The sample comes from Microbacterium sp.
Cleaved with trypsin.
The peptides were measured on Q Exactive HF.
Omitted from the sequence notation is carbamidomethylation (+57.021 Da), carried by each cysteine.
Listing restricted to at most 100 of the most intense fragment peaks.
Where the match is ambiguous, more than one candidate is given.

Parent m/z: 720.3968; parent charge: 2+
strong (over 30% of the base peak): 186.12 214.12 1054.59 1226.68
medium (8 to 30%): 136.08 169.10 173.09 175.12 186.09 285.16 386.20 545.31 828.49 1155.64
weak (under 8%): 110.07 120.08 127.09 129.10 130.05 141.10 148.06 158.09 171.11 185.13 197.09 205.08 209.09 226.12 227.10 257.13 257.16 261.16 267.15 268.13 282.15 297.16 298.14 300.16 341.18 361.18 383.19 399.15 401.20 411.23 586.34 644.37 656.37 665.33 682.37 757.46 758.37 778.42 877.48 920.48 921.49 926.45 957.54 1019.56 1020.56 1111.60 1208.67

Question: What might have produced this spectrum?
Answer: NVATPEALVALGER (0.99)

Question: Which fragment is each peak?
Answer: 158.09 (y1-17), 171.11 (VA internal), 173.09 (AT internal), 175.12 (y1), 186.12 (a2), 197.09 (b2-17), 209.09 (PE-18 internal), 214.12 (b2), 227.10 (PE internal), 257.16 (a3), 267.15 (b3-18), 268.13 (b3-17), 285.16 (b3), 298.14 (PEA internal), 361.18 (y3), 386.20 (b4), 411.23 (PEAL internal), 545.31 (y5), 644.37 (y6), 665.33 (b7-18), 757.46 (y7), 828.49 (y8), 877.48 (b9-18), 957.54 (y9), 1054.59 (y10), 1155.64 (y11), 1208.67 (y12-18), 1226.68 (y12)
Apparently also in the isolation window: ALDTLPAPAQVSAGE/2 at m/z 720.37, with 148.06 (y1), 185.13 (b2), 205.08 (y2), 300.16 (b3), 401.20 (b4), 682.37 (b7), 758.37 (y8), 926.45 (y10)